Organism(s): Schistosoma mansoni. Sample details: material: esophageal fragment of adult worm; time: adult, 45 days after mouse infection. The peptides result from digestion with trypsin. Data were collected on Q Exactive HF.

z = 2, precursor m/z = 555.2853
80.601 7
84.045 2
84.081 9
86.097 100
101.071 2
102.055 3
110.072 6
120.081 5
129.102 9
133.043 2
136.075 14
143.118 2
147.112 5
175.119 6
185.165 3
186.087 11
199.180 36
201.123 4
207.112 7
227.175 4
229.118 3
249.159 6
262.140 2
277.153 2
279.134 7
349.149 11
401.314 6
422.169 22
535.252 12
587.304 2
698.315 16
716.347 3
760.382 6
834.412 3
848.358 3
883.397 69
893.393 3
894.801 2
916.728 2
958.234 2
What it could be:
  LIGQYLC(cam)DK (prob. 99%)
Theoretical neutral mass: 1108.5587 Da | Precursor mass error: -2.4 ppm | Matched intensity: 79% | Cleavages seen: 6 of 8 | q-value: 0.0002 | Protein: Putative wd-repeat protein (A0A3Q0KRS2) | Protein positions: 41-49 | Species: Schistosoma mansoni | Order taken from the database: G3-Q4
Peak assignments: [(147.112, "y1"), (262.140, "y2"), (422.169, "y3"), (535.252, "y4"), (698.315, "y5"), (883.397, "y7"), (227.175, "b2"), (129.102, "y1-H2O"), (199.180, "a2"), (186.087, "int. GQ"), (249.159, "int. YL-CO"), (277.153, "int. YL"), (349.149, "int. GQY"), (84.045, "imm. Q-NH3"), (84.081, "imm. K-NH3"), (86.097, "imm. L/I"), (101.071, "imm. Q"), (133.043, "imm. C(cam)"), (136.075, "imm. Y")]